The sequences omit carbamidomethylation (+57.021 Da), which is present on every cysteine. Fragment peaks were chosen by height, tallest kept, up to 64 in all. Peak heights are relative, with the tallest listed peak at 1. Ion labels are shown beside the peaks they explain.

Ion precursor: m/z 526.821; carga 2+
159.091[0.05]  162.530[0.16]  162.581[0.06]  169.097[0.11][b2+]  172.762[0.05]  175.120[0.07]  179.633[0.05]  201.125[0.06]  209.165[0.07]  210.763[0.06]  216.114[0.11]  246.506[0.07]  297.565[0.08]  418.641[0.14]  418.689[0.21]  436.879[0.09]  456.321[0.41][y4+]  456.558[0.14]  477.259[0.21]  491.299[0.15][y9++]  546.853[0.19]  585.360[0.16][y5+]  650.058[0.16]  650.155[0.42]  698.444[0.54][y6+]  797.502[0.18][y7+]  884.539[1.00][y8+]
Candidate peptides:
* APSVLEPVIK: secure
Formula: C49H85N11O14
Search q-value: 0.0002
Protein match: Nascent polypeptide-associated complex subunit alpha, muscle-specific form isoform X1 (LOC113094672, A0A6P6P502)
Residues: 634-643
Neutral mass: 1051.627 Da
Order not shown by the fragments: P7-K10

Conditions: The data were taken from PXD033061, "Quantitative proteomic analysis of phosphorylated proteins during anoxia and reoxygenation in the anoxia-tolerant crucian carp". Sample: Carassius carassius. Experimental condition: material: brain; extract: phosphopeptides (TiO2 enrichment). Proteolysis: trypsin. Instrument: Q Exactive.